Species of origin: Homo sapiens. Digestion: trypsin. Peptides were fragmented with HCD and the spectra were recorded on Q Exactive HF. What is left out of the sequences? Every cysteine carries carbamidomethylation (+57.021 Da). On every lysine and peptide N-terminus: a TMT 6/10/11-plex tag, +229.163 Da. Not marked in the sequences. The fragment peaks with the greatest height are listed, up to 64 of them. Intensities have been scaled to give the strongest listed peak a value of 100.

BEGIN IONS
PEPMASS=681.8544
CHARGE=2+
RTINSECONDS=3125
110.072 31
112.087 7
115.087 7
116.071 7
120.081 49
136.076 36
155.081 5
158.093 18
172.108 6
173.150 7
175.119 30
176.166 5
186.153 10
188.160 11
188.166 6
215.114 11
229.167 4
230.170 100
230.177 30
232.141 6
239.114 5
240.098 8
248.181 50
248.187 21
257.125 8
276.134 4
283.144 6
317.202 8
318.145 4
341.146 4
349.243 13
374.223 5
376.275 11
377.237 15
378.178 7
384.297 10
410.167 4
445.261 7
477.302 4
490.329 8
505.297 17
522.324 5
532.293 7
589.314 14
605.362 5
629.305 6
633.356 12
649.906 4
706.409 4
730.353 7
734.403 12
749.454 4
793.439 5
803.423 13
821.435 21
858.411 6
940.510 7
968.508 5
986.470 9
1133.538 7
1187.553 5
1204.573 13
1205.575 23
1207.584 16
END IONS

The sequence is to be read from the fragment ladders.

The precursor ion (m/z 681.8544, charge 2+) has a neutral mass of 1361.694 Da.

Take water plus a proton (19.018) as the start and read the y series from the C-terminus:
y1 175.119: +156.101 = R
y2 232.141: +57.022 = G
y(n) 629.305: +397.164 = an unread stretch
y(n) 730.353: +101.048 = T
y(n) 858.411: +128.058 = Q
y(n) 986.470: +128.059 = Q
Whole peptide (MH+) minus the last y ion: 376.23 = F with the terminal +229.16

b series | from N-terminus | start H+ (1.007):
b1 377.237: +376.230 = F with the terminal +229.16
b2 505.297: +128.060 = Q
b3 633.356: +128.059 = Q
b4 734.403: +101.047 = T
b5 821.435: +87.032 = S
b6 968.508: +147.073 = F
Subtracting water and the last b ion from MH+: 376.18 = an unread stretch

The complement of y 232.141 lies 163.06 from b 968.508: Y

Match: FQQTSFYGR, calculated mass 1361.693 Da.

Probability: 99%
Peaks accounted for:
112.087 → imm R-17
120.081 → imm F
136.076 → imm Y
158.093 → y1-17
175.119 → y1
215.114 → y2-17
230.170 → intact tag
232.141 → y2
349.243 → a1
377.237 → b1
378.178 → y3-17
477.302 → a2
505.297 → b2
605.362 → a3
629.305 → y5
633.356 → b3
706.409 → a4
730.353 → y6
734.403 → b4
793.439 → a5
803.423 → b5-18
821.435 → b5
858.411 → y7
940.510 → a6
968.508 → b6
986.470 → y8